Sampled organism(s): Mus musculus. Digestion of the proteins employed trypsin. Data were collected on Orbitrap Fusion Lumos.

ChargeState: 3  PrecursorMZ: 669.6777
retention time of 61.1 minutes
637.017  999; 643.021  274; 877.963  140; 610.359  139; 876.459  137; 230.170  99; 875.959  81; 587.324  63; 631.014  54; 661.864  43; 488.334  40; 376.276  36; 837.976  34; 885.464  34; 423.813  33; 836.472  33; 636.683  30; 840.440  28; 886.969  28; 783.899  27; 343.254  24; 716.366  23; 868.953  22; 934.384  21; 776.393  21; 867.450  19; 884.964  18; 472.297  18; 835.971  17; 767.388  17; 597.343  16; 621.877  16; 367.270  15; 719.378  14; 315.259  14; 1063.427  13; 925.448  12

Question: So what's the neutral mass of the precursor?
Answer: In daltons, 2006.011, from (m/z − 1.00728) × 3.

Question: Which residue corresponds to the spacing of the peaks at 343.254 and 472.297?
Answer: The gap equals 129.043 and corresponds to glutamate (E), which has a residue mass of 129.043.

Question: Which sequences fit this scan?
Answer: [TMT6plex]-LEDEC[Methylthio]S[Phospho]ELK[TMT6plex]K[TMT6plex] [high]

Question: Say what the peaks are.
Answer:
376.276,y1
367.270,y2++
423.813,y3++
488.334,y4++
343.254,b1
472.297,b2
587.324,b3
716.366,b4
597.343,y6-H3PO4++
661.864,y7-H3PO4++
719.378,y8-H3PO4++
783.899,y9-H3PO4++
934.384,b6-H3PO4
1063.427,b7-H3PO4
767.388,b9-H3PO4++
315.259,a1
637.017,precursor-H3PO4+++
230.170,cleaved tag

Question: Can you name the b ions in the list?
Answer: b1, b2, b3 and b4.

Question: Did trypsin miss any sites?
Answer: 1 skipped, after K9.

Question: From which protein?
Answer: Myosin-2 (Myh2, G3UW82), residues 950 to 959; the same sequence is also encoded elsewhere (other genes: 6).

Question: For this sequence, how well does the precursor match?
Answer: The mass error is +1.9 ppm, as the calculated m/z is 669.6764.